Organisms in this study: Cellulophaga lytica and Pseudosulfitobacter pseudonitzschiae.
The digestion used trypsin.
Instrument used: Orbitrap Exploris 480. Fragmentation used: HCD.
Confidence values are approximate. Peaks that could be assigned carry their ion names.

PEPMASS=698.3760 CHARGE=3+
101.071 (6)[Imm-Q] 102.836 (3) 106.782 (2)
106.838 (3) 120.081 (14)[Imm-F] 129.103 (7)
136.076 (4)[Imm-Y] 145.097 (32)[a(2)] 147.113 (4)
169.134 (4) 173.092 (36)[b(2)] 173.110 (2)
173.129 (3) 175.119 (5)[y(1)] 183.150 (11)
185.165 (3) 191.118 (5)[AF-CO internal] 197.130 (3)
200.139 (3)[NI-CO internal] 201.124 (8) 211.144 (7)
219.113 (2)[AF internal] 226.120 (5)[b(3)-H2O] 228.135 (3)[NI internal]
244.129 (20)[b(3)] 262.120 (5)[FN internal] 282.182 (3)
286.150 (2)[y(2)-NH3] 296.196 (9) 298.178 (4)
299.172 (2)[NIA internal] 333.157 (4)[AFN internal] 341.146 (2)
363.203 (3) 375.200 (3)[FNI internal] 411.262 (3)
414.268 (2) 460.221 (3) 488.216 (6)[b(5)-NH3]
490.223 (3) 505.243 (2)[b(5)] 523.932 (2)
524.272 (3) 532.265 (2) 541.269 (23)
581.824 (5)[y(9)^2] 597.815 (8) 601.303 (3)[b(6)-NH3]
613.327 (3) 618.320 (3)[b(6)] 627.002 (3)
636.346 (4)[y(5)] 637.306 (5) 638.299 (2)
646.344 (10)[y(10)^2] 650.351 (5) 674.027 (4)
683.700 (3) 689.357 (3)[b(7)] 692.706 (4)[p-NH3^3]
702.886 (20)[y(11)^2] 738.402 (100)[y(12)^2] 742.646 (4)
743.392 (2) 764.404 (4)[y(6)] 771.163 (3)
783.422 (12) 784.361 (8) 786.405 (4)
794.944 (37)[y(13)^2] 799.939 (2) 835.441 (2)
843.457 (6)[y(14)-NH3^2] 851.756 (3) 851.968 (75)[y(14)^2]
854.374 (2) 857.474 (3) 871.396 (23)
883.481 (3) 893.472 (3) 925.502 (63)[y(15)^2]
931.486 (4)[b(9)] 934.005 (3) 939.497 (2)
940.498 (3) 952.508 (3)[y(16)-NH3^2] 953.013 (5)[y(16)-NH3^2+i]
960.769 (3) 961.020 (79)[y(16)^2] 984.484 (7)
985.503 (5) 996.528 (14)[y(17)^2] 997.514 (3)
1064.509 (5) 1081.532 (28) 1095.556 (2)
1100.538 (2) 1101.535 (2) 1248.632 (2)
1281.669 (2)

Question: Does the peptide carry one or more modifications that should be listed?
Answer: No reportable modification.

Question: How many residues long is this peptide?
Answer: The peptide has 18 residues.

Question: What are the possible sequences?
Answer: TAAFNIAIERLEQAYVQR, probability 99%

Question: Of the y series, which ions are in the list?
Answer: y1, y5, y6, y9, y10, y11, y12, y13, y14, y15, y16 and y17.

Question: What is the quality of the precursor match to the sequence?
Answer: Theoretical m/z 698.3761; mass error -0.2 ppm.

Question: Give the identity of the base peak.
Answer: That's y(12)^2 at m/z 738.402, in other words the last 12 residues (AIERLEQAYVQR), charge 2+.